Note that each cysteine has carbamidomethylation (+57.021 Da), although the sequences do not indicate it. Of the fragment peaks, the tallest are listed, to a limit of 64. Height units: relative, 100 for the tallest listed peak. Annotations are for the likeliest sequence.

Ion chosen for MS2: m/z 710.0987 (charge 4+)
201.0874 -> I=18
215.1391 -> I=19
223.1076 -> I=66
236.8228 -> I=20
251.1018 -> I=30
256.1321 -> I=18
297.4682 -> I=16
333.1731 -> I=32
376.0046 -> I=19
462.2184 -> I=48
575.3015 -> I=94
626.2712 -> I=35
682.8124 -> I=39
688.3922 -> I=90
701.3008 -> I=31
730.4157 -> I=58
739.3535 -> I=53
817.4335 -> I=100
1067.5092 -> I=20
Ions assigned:
  333.1731 y3
  462.2184 y4
  575.3015 y5
  626.2712 b11 2+
  682.8124 b12 2+
  688.3922 y6
  739.3535 b13 2+
  817.4335 y7
Best candidate: GNLHGFDQHMNLLLEDSVEILEEGK
Reliability: 0.90
Modified residues: none
Monoisotopic mass: 2836.3702 Da
Precursor mass error: -1.6 ppm
Bond coverage: 8 of 24
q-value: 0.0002
Protein: Putative snRNP Sm-like protein (NVIE_008740, A0A060HNF5)
Protein positions: 30-54
Taxon: Nitrososphaera viennensis

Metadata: The sample comes from Nitrososphaera viennensis EN76. Biomass filtered, bead-beating lysis, TRIzol protein extraction, methanol/acetone wash, in-solution Lys-C/trypsin digestion, desalting; 0.5 µg peptides on EASY-Spray C18, label-free DDA HCD on Q Exactive Plus. Experimental condition: strain: EN76; material: cells; treatment: copper limitation (TETA chelator); time: 13 days; extract: TRIzol protein extract. Enzyme used for proteolysis: trypsin. Instrument for these spectra: Q Exactive Plus. Fragments with a clear isotope pattern were recalculated as singly charged ions.